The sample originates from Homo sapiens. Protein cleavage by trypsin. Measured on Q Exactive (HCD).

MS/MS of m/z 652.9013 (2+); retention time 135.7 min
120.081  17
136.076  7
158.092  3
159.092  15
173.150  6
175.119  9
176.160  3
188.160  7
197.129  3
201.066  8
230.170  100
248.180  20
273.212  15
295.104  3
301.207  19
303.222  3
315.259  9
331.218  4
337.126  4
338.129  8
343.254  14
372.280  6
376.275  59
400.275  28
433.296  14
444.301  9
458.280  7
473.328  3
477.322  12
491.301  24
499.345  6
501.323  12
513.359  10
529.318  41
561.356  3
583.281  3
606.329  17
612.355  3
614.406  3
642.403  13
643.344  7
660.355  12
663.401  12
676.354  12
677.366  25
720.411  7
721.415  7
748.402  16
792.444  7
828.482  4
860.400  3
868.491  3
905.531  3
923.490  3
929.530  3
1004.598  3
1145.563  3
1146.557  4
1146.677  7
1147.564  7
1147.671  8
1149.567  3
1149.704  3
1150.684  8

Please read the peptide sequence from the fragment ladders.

The precursor ion (m/z 652.9013, charge 2+) has a neutral mass of 1303.788 Da.

y series (read from the C-terminus; start 19.018, water plus a proton):
y1 376.275: +357.257 = K(+229.16)
y2 477.322: +101.047 = T
y3 663.401: +186.079 = W
y4 792.444: +129.043 = a gap consistent with E
y5 905.531: +113.087 = L/I
y6 1004.598: +99.067 = V
Subtracting the last y ion from MH+: 300.20 = A with the terminal +229.16

The b-ion series, read from the N-terminus, with a start of 1.007 (one proton):
b1 301.207: +300.200 = A with the terminal +229.16
b2 400.275: +99.068 = V
b3 513.359: +113.084 = L/I
b4 642.403: +129.044 = a gap consistent with E
b5 828.482: +186.079 = W
b6 929.530: +101.048 = T
Taking water and the last b ion from MH+ leaves 357.25 = K(+229.16)

Reading, N- to C-terminus: [TMT6plex]-AVL[gap 129.044]WTK[TMT6plex] (unresolved stretches are given as masses). L is written for L/I.

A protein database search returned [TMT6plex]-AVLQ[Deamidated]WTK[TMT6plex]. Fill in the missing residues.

Q[Deamidated] accounts for the 129.044 gap (calc. 129.043).
Total: 1303.791 Da calculated, 1303.788 Da from the precursor.

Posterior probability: 99%
Explained peaks:
| m/z | ion |
|---|---|
| 376.28 | y1 |
| 477.32 | y2 |
| 663.40 | y3 |
| 792.44 | y4 |
| 905.53 | y5 |
| 1004.60 | y6 |
| 301.21 | b1 |
| 400.28 | b2 |
| 513.36 | b3 |
| 642.40 | b4 |
| 828.48 | b5 |
| 929.53 | b6 |
| 273.21 | a1 |
| 372.28 | a2 |
| 614.41 | a4 |
| 159.09 | W immonium |
| 230.17 | intact tag |